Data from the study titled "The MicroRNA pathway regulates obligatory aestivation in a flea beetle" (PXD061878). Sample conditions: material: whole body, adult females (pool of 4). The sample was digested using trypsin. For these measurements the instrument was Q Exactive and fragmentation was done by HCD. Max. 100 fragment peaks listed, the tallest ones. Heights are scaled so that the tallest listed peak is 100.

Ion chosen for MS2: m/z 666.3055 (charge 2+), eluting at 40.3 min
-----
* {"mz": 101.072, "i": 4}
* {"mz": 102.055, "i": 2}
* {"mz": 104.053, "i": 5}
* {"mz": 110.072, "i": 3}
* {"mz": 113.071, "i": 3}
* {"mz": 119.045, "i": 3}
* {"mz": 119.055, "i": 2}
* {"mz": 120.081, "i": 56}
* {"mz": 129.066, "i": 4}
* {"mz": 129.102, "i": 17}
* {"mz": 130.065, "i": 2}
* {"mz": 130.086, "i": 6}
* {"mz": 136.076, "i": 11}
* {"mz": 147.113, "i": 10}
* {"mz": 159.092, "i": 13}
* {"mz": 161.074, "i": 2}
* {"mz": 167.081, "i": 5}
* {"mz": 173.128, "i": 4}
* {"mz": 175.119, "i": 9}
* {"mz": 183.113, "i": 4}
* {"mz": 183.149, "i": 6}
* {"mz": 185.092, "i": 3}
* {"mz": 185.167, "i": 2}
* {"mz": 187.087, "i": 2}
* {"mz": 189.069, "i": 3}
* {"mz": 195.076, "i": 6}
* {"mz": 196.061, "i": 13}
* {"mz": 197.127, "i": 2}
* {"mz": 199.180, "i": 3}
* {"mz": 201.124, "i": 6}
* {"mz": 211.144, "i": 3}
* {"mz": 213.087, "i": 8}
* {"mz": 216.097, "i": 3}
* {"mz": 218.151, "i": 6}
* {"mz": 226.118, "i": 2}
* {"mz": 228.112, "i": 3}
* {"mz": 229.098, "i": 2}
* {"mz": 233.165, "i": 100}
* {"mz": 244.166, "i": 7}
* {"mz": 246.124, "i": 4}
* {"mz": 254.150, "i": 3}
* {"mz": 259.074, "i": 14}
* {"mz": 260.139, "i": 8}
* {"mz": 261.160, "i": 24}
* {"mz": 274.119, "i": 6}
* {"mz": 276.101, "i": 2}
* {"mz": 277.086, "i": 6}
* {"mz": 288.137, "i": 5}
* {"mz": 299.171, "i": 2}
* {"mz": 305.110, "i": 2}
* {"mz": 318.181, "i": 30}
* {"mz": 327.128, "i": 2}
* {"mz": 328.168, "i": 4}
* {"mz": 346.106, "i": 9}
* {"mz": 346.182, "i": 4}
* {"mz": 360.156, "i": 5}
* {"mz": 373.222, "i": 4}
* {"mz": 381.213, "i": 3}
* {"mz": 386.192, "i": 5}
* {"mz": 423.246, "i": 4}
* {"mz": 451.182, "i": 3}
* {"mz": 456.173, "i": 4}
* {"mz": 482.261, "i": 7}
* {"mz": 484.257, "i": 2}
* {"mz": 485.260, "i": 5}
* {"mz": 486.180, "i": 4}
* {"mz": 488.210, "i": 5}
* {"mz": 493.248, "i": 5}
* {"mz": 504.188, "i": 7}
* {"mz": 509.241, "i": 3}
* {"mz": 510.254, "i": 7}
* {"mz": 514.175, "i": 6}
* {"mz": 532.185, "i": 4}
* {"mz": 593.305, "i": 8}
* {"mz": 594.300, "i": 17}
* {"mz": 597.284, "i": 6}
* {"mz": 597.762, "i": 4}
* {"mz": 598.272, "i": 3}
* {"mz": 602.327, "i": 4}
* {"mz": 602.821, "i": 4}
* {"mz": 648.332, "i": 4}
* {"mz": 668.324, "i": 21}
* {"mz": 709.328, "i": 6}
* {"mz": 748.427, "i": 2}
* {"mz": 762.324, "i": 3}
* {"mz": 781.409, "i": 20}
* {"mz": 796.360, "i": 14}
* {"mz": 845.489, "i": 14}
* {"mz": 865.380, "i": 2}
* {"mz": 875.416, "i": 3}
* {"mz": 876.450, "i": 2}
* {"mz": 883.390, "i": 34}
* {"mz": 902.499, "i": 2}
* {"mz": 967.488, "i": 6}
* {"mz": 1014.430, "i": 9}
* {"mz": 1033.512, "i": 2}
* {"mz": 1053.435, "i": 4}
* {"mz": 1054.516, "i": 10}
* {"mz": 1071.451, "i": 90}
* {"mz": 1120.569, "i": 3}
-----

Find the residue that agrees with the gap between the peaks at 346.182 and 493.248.
The peaks are 147.066 apart, matching phenylalanine (F) with residue mass 147.068.

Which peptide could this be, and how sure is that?
FIGMSSDTFGNR (confidence 99%)

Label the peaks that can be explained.
  104.05 immonium M
  120.08 immonium F
  161.07 internal GM-CO
  175.12 y1
  189.07 internal GM
  233.17 a2
  261.16 b2
  276.10 internal GMS
  318.18 b3
  346.18 y3
  451.18 internal SDTF
  493.25 y4
  594.30 y5
  709.33 y6
  796.36 y7
  865.38 y8-H2O
  883.39 y8
  1014.43 y9
  1053.44 y10-H2O
  1071.45 y10

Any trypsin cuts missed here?
Zero.

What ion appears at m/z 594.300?
The ion y5 accounts for m/z 594.300: the last 5 residues (TFGNR), charge 1+.

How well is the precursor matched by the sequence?
A theoretical m/z of 666.3061 puts the error at -0.9 ppm.